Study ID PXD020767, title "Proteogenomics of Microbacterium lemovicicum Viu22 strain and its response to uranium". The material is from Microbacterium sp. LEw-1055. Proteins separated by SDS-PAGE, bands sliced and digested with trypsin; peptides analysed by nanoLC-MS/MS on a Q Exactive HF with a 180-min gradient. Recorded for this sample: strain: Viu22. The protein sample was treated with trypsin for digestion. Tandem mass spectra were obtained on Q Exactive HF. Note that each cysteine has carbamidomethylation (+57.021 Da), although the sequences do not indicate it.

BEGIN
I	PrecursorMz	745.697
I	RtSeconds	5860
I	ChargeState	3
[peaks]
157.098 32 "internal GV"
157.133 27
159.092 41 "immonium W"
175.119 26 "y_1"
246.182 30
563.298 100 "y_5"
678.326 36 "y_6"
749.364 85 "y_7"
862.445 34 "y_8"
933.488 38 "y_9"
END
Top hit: WDTAASGAASEGVVAIADGMTVR
Chance of being right: 90%
Molecular formula: C94H151N27O34S
Backbone bonds with an ion: 6 of 22
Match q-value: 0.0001
Measured neutral mass: 2234.069 Da
Order taken from the database: W1-V14, G19-V22